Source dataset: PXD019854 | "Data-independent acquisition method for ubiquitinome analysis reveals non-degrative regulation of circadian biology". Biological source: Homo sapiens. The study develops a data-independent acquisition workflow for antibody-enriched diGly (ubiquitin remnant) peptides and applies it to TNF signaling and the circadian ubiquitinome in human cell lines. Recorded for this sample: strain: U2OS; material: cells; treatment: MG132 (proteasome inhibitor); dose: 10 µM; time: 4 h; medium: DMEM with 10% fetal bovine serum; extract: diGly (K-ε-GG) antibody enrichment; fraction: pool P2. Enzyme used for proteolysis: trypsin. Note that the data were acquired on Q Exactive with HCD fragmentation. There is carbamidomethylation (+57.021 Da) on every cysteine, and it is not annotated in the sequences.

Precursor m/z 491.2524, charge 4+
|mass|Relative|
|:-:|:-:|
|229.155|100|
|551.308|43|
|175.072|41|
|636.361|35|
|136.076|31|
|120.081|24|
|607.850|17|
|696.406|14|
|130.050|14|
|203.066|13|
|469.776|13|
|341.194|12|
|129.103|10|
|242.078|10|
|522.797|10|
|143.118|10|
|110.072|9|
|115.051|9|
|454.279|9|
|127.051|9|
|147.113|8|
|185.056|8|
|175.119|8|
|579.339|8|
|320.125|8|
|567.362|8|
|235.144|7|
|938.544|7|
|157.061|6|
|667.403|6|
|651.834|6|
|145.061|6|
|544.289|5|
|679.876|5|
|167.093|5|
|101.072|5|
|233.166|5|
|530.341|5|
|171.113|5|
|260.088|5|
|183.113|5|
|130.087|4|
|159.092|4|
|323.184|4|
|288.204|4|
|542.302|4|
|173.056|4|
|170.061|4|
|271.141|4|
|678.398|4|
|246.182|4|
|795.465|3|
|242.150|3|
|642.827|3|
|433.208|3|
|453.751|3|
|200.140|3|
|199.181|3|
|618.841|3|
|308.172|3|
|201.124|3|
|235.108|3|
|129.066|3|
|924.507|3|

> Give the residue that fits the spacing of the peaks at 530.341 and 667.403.
The residue mass of histidine (H) is 137.059, which matches the gap of 137.062.

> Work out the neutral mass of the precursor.
In daltons, 1960.980, from (m/z − 1.00728) × 4.

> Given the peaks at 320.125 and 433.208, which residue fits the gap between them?
The observed gap, 113.083, agrees with the residue mass of leucine or isoleucine (L/I), 113.084.

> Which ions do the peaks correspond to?
175.119: y1
288.204: y2
530.341: y3
667.403: y4
795.465: y5
924.507: y6
544.289: y7(2+)
651.834: y10(2+)
173.056: b2
320.125: b3
433.208: b4
453.751: y6-H2O(2+)
642.827: y10-H2O(2+)
145.061: a2
101.072: immonium Q
110.072: immonium H
120.081: immonium F
136.076: immonium Y

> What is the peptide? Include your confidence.
GDFIQVGSAYEQHK(+114.04)IR [0.99]